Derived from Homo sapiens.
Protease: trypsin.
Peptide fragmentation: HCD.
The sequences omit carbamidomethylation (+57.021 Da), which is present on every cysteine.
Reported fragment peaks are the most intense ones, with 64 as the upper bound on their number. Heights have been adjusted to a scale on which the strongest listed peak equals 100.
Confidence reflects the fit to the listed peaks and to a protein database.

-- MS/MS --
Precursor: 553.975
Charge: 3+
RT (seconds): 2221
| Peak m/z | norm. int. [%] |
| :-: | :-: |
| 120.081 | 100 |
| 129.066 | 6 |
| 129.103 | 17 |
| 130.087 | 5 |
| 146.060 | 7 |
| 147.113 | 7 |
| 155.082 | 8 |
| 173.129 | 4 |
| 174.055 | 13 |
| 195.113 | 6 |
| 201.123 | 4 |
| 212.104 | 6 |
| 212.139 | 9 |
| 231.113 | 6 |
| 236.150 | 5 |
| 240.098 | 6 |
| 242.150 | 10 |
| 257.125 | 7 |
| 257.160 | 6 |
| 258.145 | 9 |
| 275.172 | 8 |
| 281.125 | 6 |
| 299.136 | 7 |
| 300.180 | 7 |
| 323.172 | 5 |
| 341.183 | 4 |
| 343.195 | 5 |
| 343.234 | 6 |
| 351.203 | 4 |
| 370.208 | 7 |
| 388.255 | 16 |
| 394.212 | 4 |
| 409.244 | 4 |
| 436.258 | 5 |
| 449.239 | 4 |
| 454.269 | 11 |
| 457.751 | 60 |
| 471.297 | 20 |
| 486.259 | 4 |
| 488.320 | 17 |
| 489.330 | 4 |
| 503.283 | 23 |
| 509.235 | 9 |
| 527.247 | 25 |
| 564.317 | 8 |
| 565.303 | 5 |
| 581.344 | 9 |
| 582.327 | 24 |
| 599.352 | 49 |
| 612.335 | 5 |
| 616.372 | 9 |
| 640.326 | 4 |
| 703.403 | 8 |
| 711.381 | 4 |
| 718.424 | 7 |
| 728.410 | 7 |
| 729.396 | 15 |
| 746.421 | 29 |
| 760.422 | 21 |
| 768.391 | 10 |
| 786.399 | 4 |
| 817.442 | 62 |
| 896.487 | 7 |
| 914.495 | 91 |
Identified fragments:
- 147.113: y1
- 275.172: y2
- 388.255: y3
- 503.283: y4
- 616.372: y5
- 703.403: y6
- 760.422: y7
- 817.442: y8
- 914.495: y9
- 457.751: y9²⁺
- 343.234: b3
- 471.297: b4
- 236.150: b4²⁺
- 599.352: b5
- 300.180: b5²⁺
- 746.421: b6
- 129.103: y1-H2O
- 130.087: y1-NH3
- 257.160: y2-H2O
- 258.145: y2-NH3
- 486.259: y4-NH3
- 343.195: y6-H2O²⁺
- 896.487: y9-H2O
- 449.239: y9-NH3²⁺
- 212.139: b2-H2O
- 454.269: b4-NH3
- 581.344: b5-H2O
- 582.327: b5-NH3
- 728.410: b6-H2O
- 729.396: b6-NH3
- 718.424: a6
- 155.082: internal PG
- 173.129: internal SI-CO
- 201.123: internal SI
- 212.104: internal PGG
- 242.150: internal LQ
- 257.125: internal QQ
- 299.136: internal PGGS
- 370.208: internal LQQ
- 527.247: internal PGGSID
- 120.081: Imm-F
Likeliest peptide: KTLQQFPGGSIDLQK (high)
Modified residues: none
Formula: C74H122N20O23
Explained intensity: 83%
Bond coverage: 12 of 14
Organism: Homo sapiens
Observed mass: 1658.903 Da